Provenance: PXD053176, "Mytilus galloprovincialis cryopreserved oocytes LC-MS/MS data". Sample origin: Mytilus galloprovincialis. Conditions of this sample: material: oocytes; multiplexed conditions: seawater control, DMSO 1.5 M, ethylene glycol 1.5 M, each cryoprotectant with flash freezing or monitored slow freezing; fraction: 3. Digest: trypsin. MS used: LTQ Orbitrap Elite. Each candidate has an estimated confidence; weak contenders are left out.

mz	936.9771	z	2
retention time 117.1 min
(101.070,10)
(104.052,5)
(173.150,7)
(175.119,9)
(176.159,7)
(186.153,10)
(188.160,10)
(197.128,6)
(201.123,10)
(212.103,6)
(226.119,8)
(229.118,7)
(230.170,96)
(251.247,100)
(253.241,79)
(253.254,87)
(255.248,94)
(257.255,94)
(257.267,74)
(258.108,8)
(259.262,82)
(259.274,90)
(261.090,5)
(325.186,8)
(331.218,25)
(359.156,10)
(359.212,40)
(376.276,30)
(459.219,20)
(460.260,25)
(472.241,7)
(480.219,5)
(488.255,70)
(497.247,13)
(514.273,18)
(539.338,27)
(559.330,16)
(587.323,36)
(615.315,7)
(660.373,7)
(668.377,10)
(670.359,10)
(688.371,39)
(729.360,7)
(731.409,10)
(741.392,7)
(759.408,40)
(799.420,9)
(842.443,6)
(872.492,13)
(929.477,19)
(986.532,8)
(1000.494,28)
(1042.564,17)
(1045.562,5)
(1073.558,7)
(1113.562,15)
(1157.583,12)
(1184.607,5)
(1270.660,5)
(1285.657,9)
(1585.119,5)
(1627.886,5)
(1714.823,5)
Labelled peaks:
y8 929.477
y4 514.273
y9 1042.564
y4-NH3 497.247
y10 1157.583
imm(Q) 101.070
y1 175.119
b3-H2O 325.186
b4 472.241
y6 729.360
y5 615.315
b2-H2O 197.128
y7 842.443
y11 1270.660
imm(M) 104.052
Possible sequences:
1. ITQEMIDISLNTPQNR (prob. 90%)
Modifications: none; Error: -0.8 ppm; Share of listed intensity explained: 10%; Backbone bonds with an ion: 10 of 15; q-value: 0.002; Source protein: VWFD domain-containing protein (MGAL_10B092382A, A0A8B6HNF8); Precursor neutral mass: 1871.940 Da; Order not shown by the fragments: I1-E4, P13-N15